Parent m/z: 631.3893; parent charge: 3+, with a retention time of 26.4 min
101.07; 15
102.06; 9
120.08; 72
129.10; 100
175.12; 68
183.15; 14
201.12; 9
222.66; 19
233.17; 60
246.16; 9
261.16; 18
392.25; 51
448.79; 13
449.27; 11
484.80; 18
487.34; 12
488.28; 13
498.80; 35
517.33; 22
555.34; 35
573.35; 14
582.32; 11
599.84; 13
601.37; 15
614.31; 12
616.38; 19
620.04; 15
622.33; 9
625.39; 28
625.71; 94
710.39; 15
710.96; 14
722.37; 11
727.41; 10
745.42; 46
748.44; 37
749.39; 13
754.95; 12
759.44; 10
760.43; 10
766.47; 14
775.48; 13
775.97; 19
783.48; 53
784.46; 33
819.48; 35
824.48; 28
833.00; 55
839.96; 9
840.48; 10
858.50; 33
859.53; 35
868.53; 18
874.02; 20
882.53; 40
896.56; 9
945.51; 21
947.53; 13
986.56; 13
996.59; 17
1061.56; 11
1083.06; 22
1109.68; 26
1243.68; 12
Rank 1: KVDELGRVVIPIELRR
Certainty: 0.99
Modified residues: none | Error: +4.9 ppm | Bonds covered: 10 of 15 | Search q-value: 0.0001
Ions assigned: y1 +R at 175.12, y3^2 +LR at 222.66, y4 +E at 573.35, y6 +PI at 783.48, y6^2 at 392.25, y7 +I at 896.56, y7^2 at 448.79, y12^2 at 710.96, y13^2 +E at 775.48, y13^3 at 517.33, y14^2 +D at 833.00, y15^2 +V at 882.53, b8^2 at 449.27, b9 +V at 996.59, b9^2 at 498.80, b10 +I at 1109.68, b10^2 at 555.34, b15^2 at 859.53, y6-17 at 766.47, y14-17^2 at 824.48, y15-17^2 at 874.02, precursor-18^3 at 625.39, precursor-17^3 at 625.71, E immonium at 102.06

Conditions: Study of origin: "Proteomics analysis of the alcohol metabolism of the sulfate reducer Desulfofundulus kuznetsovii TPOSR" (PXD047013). The material is from Desulfofundulus sp. TPOSR. Conditions of this sample: strain: TPOSR (DSM 110707); genome: GCF_011393055.1; material: cells; treatment: lactate (20 mM) as electron donor; time: mid-exponential phase. Digestion: trypsin. Acquisition: HCD on Orbitrap Exploris 480.